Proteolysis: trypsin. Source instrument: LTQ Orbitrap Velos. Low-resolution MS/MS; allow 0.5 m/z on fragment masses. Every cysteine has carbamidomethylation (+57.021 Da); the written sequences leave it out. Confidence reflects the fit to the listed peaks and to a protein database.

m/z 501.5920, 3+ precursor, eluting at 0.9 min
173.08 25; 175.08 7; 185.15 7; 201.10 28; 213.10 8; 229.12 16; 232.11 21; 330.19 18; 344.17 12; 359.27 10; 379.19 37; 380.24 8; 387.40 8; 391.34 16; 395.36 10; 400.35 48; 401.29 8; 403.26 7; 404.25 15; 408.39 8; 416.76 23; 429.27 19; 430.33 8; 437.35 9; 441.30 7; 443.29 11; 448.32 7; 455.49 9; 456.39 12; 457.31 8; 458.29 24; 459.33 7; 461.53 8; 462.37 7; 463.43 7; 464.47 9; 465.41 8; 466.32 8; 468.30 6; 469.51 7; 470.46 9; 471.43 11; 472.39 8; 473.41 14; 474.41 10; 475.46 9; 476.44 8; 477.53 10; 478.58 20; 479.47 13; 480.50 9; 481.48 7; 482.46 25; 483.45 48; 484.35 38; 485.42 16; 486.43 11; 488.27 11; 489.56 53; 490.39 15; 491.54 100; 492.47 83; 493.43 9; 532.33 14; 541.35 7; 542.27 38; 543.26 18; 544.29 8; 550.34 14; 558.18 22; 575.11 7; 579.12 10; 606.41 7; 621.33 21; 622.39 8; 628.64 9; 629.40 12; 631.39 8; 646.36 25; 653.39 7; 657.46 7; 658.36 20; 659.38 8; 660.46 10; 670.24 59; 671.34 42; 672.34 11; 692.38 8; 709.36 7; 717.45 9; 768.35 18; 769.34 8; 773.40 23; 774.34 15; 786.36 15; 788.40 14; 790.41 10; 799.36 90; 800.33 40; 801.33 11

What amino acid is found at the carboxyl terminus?
K, that is, lysine.

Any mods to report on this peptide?
No, nothing to report.

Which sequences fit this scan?
LDTLDIDANQGTVK (prob. 99%)

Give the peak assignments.
a2 201.10
b2 229.12
b3 330.19
y7²⁺ 359.27
y4 404.25
y8²⁺ 416.76
b8²⁺ 429.27
b4 443.29
y9²⁺ 473.41
y5 532.33
b10²⁺ 550.34
b5 558.18
y6 646.36
b6-H2O 653.39
y7 717.45
b7 786.36

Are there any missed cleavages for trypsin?
There are none.

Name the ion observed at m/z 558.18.
The peak at m/z 558.18 is assigned to b5, which represents the first 5 residues (LDTLD), charge 1+.

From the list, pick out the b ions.
b2, b3, b4, b5, b7, b8 and b10.

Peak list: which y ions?
y4, y5, y6, y7, y8 and y9.